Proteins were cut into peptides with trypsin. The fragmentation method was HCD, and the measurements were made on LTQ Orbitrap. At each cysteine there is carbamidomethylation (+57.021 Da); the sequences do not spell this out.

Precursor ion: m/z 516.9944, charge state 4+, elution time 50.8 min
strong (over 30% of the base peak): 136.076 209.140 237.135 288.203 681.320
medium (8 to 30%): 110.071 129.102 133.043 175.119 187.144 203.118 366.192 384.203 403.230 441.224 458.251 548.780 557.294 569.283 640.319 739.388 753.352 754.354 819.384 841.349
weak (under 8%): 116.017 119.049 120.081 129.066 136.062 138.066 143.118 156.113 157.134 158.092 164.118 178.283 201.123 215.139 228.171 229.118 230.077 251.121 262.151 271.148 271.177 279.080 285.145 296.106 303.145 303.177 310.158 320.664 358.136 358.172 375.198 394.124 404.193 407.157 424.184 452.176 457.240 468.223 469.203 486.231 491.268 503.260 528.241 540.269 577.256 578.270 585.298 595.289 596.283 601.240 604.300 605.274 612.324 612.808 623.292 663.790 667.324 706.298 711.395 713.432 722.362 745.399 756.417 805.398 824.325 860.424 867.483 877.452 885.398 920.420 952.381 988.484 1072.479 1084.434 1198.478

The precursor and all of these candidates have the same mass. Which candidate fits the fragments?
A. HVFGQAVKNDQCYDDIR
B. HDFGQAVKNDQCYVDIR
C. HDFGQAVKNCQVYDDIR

HVFGQAVKNDQCYDDIR, labeled A. Matched ions (b and y): 21 for A, 3 for B and 4 for C.

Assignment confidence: 0.99
Assigned peaks:
175.12  y1
288.20  y2
403.23  y3
681.32  y5
841.35  y6
1084.43  y8
1198.48  y9
663.79  y10(2+)
237.14  b2
384.20  b3
441.22  b4
569.28  b5
285.15  b5(2+)
640.32  b6
320.66  b6(2+)
739.39  b7
867.48  b8
491.27  b9(2+)
548.78  b10(2+)
366.19  b10(3+)
612.81  b11(2+)
158.09  y1-NH3
271.18  y2-NH3
251.12  y4-NH3(2+)
824.33  y6-NH3
952.38  y7-NH3
623.29  b6-NH3
722.36  b7-NH3
540.27  b10-NH3(2+)
604.30  b11-NH3(2+)
209.14  a2
612.32  a6
711.40  a7
201.12  int. DI-CO
228.17  int. VK
229.12  int. DI
230.08  int. ND
358.14  int. NDQ
358.17  int. KND
394.12  int. YDD
404.19  int. FGQA
457.24  int. VKND
486.23  int. KNDQ
110.07  imm. H
120.08  imm. F
133.04  imm. C(cam)
136.08  imm. Y